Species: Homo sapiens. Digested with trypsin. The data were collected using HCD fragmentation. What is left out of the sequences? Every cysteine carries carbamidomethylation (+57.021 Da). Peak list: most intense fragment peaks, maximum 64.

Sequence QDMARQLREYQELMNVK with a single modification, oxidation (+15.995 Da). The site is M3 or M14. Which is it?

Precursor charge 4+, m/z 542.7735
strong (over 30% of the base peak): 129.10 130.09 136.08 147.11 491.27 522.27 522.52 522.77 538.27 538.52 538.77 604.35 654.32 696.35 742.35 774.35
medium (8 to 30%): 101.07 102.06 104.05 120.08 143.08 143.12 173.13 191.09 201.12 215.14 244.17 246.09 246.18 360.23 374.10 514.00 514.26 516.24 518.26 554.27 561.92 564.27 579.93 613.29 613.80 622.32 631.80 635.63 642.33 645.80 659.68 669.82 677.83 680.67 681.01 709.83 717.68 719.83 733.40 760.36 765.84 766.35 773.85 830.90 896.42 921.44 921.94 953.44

Ion evidence (y4+ at 491.27, y5+ at 604.35 and y6+ at 733.40) fits M3, not M14. The residue carrying it is M3: QDM(ox)ARQLREYQELMNVK.

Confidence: 99%
Marked peaks:
101.07	a1+
102.06	immonium E
104.05	immonium M
129.10	y1-H2O+
130.09	y1-NH3+
136.08	immonium Y
147.11	y1+
246.09	internal MN
246.18	y2+
360.23	y3+
374.10	b3-NH3+
491.27	y4+
538.27	precursor-H2O++++
538.52	precursor-NH3++++
538.77	precursor-NH3++++ iso1
554.27	b5-CH4SO+
564.27	b9-NH3++
604.35	y5+
642.33	y15+++
645.80	b10-NH3++
654.32	b10++
680.67	y16+++
681.01	y16+++ iso1
709.83	b11-NH3++
733.40	y6+
773.85	b12-H2O++
774.35	b12-NH3++
830.90	b13-NH3++
896.42	b14-NH3++
953.44	b15-NH3++